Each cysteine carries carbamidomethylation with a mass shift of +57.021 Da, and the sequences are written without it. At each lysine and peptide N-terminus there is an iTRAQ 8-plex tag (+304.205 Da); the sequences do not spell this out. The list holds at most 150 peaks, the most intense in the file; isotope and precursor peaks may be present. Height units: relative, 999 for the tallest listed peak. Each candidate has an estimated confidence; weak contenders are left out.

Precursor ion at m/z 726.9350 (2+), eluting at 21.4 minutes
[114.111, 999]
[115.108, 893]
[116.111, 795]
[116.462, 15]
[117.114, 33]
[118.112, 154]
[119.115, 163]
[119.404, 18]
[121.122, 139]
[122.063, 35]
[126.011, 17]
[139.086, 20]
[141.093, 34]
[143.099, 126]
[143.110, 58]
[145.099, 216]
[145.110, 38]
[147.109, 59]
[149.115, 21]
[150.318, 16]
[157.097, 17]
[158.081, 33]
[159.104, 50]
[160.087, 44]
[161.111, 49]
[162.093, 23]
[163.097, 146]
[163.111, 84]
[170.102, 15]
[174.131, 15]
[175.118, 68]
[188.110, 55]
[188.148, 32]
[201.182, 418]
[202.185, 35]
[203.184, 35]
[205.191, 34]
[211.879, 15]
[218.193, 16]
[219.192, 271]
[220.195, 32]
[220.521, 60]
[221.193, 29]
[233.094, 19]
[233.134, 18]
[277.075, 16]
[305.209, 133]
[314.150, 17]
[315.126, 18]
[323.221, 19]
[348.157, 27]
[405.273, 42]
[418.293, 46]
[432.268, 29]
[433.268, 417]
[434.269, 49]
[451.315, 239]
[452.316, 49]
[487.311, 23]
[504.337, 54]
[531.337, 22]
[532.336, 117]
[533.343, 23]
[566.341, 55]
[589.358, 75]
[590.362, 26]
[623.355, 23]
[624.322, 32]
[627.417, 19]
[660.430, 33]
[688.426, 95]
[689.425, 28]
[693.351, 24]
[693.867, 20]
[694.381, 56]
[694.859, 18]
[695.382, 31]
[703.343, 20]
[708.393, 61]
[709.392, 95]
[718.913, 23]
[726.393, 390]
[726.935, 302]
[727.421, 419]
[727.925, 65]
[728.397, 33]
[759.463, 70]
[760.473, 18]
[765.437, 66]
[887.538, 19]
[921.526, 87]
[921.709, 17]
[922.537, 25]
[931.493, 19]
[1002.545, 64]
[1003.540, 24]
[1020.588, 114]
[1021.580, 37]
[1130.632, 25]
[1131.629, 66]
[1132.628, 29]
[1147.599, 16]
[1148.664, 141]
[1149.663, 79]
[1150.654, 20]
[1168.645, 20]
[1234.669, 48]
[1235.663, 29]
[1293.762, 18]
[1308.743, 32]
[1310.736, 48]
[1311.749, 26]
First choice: QVGVAQDK (prob. 0.99)
Modifications: only the fixed ones | Elemental formula: C49[13C]14H109N17[15N]2O19 | Precursor mass error: -0.2 ppm | Explained intensity: 55% | Backbone bonds with an ion: 7 of 7 | Precursor neutral mass: 1451.855 Da
Assignments: 114.111 tag reporter; 115.108 tag reporter; 116.111 tag reporter; 117.114 tag reporter; 118.112 tag reporter; 119.115 tag reporter; 121.122 tag reporter; 305.209 tag ion; 315.126 int. AQD; 405.273 a(1)+; 433.268 b(1)+; 434.269 b(1)+ iso1; 451.315 y(1)+; 452.316 y(1)+ iso1; 504.337 a(2)+; 532.336 b(2)+; 533.343 b(2)+ iso1; 566.341 y(2)+; 589.358 b(3)+; 590.362 b(3)+ iso1; 660.430 a(4)+; 688.426 b(4)+; 689.425 b(4)+ iso1; 726.935 prec++; 759.463 b(5)+; 760.473 b(5)+ iso1; 765.437 y(4)+; 921.526 y(6)+; 922.537 y(6)+ iso1; 1002.545 b(7)+; 1003.540 b(7)+ iso1; 1020.588 y(7)+

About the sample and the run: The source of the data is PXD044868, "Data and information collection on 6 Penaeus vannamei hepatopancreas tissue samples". The sample was prepared from Penaeus vannamei. Experimental condition: material: hepatopancreas; treatment: white spot syndrome virus infection; time: 12 h post infection. Enzyme used for proteolysis: trypsin. Run on Q Exactive HF.